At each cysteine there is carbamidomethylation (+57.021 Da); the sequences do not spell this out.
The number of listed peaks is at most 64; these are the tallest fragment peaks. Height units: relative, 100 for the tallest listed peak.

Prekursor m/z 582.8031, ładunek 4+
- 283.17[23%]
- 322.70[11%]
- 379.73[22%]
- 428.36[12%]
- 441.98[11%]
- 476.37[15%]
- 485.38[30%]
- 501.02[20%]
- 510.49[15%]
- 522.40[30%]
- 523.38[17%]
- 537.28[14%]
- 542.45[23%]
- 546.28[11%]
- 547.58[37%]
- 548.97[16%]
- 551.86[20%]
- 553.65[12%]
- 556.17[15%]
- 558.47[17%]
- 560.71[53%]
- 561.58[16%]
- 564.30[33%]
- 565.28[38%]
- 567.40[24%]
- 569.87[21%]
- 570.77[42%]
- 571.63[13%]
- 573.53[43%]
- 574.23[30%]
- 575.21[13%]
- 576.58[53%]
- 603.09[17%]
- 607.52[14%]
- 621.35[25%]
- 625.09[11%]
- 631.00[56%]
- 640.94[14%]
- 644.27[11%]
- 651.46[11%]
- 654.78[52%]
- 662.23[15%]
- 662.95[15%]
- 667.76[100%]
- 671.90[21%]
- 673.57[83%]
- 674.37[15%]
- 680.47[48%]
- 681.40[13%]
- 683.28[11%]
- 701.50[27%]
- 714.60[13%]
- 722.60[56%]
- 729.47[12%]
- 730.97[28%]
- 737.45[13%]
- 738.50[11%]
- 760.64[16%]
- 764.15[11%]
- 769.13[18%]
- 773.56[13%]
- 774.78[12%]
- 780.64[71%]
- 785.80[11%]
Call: YFQHLLGKQEDNPHVALYR
How sure: 0.99
Competing matches: n/a
Mods: none; Calculated monoisotopic mass: 2327.1811 Da; Explained intensity: 26%; Bond coverage: 10 of 18; Organism: Equus caballus; Neutral mass: 2327.183 Da; Order not fixed by the main ion series: H4-L5, G7-Q9, E10-D11, P13-H14, A16-R19
What each peak is:
a2	283.17
y4	522.40
y14³⁺	547.58
b9²⁺ or b4-H2O	558.47
y10²⁺	607.52
y5	621.35
y16³⁺	631.00
y17³⁺	673.57
b11²⁺	680.47
y18³⁺	722.60
b12²⁺	737.45
y13²⁺	764.15

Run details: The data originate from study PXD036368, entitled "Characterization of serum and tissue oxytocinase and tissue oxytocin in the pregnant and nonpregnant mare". Origin (species): Equus caballus. Tissue homogenized in RIPA buffer, SDS-PAGE, gel bands excised, in-gel trypsin digestion; nanoLC on PepMap C18 with a 60 min gradient, Orbitrap Fusion positive mode, DDA with CID ion-trap MS/MS. Proteolysis: trypsin. The measurements were made on Orbitrap Fusion. Fragment masses are of low resolution, good to about 0.5 m/z.